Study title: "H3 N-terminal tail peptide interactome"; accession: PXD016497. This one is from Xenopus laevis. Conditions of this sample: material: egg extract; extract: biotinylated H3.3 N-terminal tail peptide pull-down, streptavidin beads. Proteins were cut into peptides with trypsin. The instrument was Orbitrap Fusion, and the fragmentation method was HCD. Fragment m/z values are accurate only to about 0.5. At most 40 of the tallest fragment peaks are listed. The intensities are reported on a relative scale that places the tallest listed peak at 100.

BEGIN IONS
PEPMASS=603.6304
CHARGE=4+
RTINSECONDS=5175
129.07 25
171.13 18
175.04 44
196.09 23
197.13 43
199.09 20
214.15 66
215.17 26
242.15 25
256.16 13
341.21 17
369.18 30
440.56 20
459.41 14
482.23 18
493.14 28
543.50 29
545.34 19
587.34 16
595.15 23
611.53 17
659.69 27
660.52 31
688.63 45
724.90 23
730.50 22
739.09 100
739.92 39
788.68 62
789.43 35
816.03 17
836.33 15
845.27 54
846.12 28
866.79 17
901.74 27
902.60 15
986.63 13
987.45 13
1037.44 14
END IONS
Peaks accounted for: y1 175.04, a2 214.15, b2 242.15, y11^3+ 440.56, y13^3+ 493.14, y10^2+ 611.53, y12^2+ 688.63, y13^2+ 739.09, y14^2+ 788.68, b8 or y15-18^2+ 836.33, y15^2+ 845.27, y16^2+ 901.74, y18^2+ 986.63, y19^2+ or y8 1037.44
Assignment: QLPTGLLLVTGPLAINRIPLRR
How sure: 0.99
Next best: nothing close
Formula: C110H195N33O27
Theoretical neutral mass: 2410.4900 Da
Share of listed intensity explained: 47%
Cleavages seen: 10 of 21
Residues the ladder does not order: Q1-L2, P3-T4, G5-L6, L13-R21